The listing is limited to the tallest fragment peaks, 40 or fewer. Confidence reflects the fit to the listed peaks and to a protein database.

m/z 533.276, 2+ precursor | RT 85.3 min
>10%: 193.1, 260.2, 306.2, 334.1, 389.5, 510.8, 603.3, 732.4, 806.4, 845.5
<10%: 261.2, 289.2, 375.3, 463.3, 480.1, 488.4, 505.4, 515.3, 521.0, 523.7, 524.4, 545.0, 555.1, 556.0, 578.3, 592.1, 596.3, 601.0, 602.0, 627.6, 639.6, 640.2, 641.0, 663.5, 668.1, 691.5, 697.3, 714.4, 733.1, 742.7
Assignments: y2 +LK 260.2; y3 +D 375.3; y4 +I 488.4; y5 +D 603.3; y6 +E 732.4; y7 +L 845.5; b2 +[+57.0215]-YL 334.1; b3 +E 463.3; b4 +D 578.3; b6 +ID 806.4; y6-H2O 714.4; a1 193.1; a2 306.2; parent-H2O 2+ 524.4
Best hit: [+57.0215]-YLEDIDLK [85%]
Mods: carbamidomethylation on the N-terminus | Molecular formula: C48H76N10O17 | Intensity explained: 63% | Bonds covered: 6 of 7 | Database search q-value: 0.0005 | Order taken from the database: L7-K8

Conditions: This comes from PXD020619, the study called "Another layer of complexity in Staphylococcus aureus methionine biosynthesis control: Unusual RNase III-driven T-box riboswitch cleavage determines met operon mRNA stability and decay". The sample analysed here came from Staphylococcus aureus subsp. aureus str. Newman. Experimental condition: strain: Newman; material: cells; medium: chemically defined medium without methionine; treatment: methionine addition after methionine deprivation; dose: 10 mM methionine; time: 60 min after methionine addition; method: Orbitrap Elite, label-free. Proteins were subjected to digestion with trypsin. Fragmentation used: CID. Fragment tolerance: 0.5 m/z.